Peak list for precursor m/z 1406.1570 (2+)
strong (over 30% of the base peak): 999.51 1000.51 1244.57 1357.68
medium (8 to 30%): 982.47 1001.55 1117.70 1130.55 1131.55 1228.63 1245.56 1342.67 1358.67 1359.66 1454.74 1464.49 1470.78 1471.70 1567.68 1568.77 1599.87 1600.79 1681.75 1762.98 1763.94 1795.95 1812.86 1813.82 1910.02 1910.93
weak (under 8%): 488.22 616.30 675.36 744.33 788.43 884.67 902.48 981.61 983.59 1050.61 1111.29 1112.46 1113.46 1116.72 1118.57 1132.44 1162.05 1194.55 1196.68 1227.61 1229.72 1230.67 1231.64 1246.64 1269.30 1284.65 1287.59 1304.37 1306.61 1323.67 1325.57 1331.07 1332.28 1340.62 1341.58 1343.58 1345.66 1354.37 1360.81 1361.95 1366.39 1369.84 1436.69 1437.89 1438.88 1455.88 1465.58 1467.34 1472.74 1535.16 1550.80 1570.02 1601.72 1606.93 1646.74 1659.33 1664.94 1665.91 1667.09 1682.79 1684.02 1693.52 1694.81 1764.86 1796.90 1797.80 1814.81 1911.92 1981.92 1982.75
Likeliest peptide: FN(-nh3)KDQQSAFYEILNMPNLNEEQR (prob. 45%); else FNKDQ(-nh3)QSAFYEILNMPNLNEEQR (prob. 15%); else FNKDQQ(-nh3)SAFYEILNMPNLNEEQR (prob. 10%)
Ion assignments (best match): 675.36 = y(5) | 788.43 = y(6) | 999.51 = y(8) | 1130.55 = y(9) | 1244.57 = y(10) | 1357.68 = y(11) | 1470.78 = y(12) | 1599.87 = y(13) | 1762.98 = y(14) | 1910.02 = y(15) | 488.22 = b(4) | 616.30 = b(5) | 744.33 = b(6) | 1341.58 = b(11) | 1454.74 = b(12) | 1567.68 = b(13) | 1681.75 = b(14) | 1812.86 = b(15) | 982.47 = y(8)-NH3 | 1112.46 = y(9)-H2O | 1227.61 = y(10)-NH3 | 1340.62 = y(11)-NH3 | 1194.55 = b(10)-H2O | 1436.69 = b(12)-H2O | 1550.80 = b(13)-NH3 | 1795.95 = b(15)-NH3 | 983.59 = y(8)-NH3 M+1 | 1000.51 = y(8) M+1 | 1131.55 = y(9) M+1 | 1245.56 = y(10) M+1 | 1358.67 = y(11) M+1 | 1455.88 = b(12) M+1 | 1471.70 = y(12) M+1 | 1568.77 = b(13) M+1 | 1682.79 = b(14) M+1 | 1763.94 = y(14) M+1 | 1796.90 = b(15)-NH3 M+1 | 1813.82 = b(15) M+1 | 1910.93 = y(15) M+1

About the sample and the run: The sample comes from Homo sapiens. Conditions of this sample: extract: on-bead tryptic digest of immunoprecipitate; method: Orbitrap Fusion Lumos, 50 cm C18 column. The digestion used trypsin. The fragments were produced by CID. Fragment masses are of low resolution, good to about 0.5 m/z.